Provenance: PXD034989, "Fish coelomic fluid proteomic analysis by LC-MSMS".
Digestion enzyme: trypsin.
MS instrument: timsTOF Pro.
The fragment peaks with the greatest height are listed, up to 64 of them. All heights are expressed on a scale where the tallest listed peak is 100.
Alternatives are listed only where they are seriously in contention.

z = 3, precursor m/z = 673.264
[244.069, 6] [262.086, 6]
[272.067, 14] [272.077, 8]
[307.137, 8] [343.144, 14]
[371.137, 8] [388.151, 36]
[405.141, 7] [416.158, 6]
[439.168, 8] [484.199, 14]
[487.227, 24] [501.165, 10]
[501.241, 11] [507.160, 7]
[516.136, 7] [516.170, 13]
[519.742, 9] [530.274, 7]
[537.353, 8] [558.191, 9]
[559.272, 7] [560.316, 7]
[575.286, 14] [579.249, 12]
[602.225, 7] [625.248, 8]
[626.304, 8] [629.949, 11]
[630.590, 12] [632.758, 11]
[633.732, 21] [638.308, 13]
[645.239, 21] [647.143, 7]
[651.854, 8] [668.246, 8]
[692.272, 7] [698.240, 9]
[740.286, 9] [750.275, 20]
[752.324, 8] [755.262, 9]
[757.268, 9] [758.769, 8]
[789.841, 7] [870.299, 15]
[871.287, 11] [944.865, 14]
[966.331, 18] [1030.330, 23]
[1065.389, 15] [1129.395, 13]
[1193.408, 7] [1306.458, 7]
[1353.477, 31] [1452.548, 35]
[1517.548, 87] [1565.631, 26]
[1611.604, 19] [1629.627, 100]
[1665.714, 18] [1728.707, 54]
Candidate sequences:
- EC(+57.02)VLYSHVC(+57.02)DGEM(+15.99)DC(+57.02)K, firm
Formula: C80H124N22O31S4; Calculated mass: 2016.7686 Da; Intensity explained: 52%; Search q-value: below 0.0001; Observed mass: 2016.770 Da; Order not fixed by the main ion series: E12-D14, C15-K16
Peak assignments: y13 (1629.63) | y14 (1728.71) | y12-CH4SO (1452.55) | y11 (1353.48) | y13-CH4SO (1565.63) | internal YSHV (487.23) | y8 (1030.33) | y10(2+) (633.73) | y12-NH3(2+) (750.28) | y13-H2O (1611.60) | y7 (870.30) | y9-CH4SO (1065.39) | b2-H2O (272.07) | y15(2+) (944.87) | y9 (1129.40) | internal LYSH (501.24) | y5 (698.24) | y6 (755.26) | y12(2+) (758.77) | b6 (752.32) | y11-H2O(2+) (668.25) | y2 (307.14) | b3-H2O (371.14) | y8-NH3(2+) (507.16) | y3-NH3 (405.14) | a2 (262.09)